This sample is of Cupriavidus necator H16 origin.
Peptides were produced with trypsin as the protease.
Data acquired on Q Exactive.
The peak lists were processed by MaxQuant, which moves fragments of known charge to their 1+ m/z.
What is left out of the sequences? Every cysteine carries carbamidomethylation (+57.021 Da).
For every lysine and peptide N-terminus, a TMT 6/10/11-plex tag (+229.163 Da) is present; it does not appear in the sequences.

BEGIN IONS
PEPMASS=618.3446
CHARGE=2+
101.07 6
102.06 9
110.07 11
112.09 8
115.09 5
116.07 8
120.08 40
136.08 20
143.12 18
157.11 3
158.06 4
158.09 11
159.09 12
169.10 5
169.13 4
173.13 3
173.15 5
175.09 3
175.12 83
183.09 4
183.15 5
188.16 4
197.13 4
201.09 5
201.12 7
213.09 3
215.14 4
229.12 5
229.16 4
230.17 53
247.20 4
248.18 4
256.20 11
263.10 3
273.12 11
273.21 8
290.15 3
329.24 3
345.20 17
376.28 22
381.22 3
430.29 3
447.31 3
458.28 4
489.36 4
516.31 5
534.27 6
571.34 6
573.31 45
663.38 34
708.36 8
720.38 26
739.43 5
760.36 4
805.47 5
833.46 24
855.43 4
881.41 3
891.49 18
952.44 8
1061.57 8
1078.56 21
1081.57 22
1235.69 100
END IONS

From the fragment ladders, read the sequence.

The precursor m/z of 618.3446 at charge 2+ translates to a neutral mass of 1234.675 Da.

y ladder (C-terminus first), start = water + proton (19.018):
y1 175.12: +156.10 = R
y2 290.15: +115.03 = D
y4 516.31: +226.16 = maybe L/I + L/I
y5 663.38: +147.07 = F
y7 891.49: +228.11 = possibly D + L/I, or E + V, or M + P
MH+ exceeds the last y ion by 344.19, corresponding to D with the terminal +229.16

Start at 1.007 (a proton) and follow the b series from the N-terminus:
b1 345.20: +344.19 = D with the terminal +229.16
b2 458.28: +113.08 = L/I
b3 573.31: +115.03 = D
b4 720.38: +147.07 = F
b5 833.46: +113.08 = L/I
b7 1061.57: +228.11 = possibly D + L/I, or E + V, or M + P
(MH+ - H2O) less the final b ion: 156.10 = R

From b 833.46, y 290.15 and the neutral mass: 113.08 = L/I

Peptide match DLDFLIDR; calc. mass 1234.676 Da. Telling L from I takes more than these masses.

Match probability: 0.99
Peak identities: 112.09 -> immonium R-NH3, 120.08 -> immonium F, 157.11 -> y1-H2O, 158.09 -> y1-NH3, 175.12 -> y1, 201.12 -> internal-LD-CO, 229.12 -> internal-LD, 230.17 -> cleaved tag, 263.10 -> internal-DF, 273.12 -> y2-NH3, 290.15 -> y2, 345.20 -> b1, 430.29 -> a2, 458.28 -> b2, 516.31 -> y4, 573.31 -> b3, 663.38 -> y5, 720.38 -> b4, 805.47 -> a5, 833.46 -> b5, 891.49 -> y7, 1061.57 -> b7, 1235.69 -> p